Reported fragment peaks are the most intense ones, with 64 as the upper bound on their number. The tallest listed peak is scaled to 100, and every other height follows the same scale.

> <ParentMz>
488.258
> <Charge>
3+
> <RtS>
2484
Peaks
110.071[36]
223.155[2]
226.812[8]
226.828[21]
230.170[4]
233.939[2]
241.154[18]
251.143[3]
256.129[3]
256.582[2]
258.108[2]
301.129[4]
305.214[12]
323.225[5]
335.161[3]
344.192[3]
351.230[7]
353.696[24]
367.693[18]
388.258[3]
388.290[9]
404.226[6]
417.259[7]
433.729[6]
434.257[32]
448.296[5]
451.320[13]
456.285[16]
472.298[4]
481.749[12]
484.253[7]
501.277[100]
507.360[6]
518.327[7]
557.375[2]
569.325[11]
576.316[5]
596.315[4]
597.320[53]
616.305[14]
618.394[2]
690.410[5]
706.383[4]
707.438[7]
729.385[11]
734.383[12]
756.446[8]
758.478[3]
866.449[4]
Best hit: [TMTpro]-Q[Deamidated]YHIDPSAAR - almost certain, 99%
Formula: C58[13C]7H100N16[15N]2O20 | Intensity explained: 63% | Order not shown by the fragments: S7-R10
Identified fragments:
ion	m/z
y5	501.277
b2	597.320
imm(H)	110.071
b1	434.257
b3²⁺	367.693
y6	616.305
tag ion	305.214
b5²⁺	481.749
b3	734.383
y7	729.385
a2	569.325
y5-NH3	484.253
y4	404.226
y8²⁺	433.729
int(YH)	301.129
y8	866.449
a3	706.383
y5²⁺	251.143
int(PSA)	256.129

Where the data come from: The peptides result from digestion with trypsin. Source instrument: Orbitrap Fusion Lumos.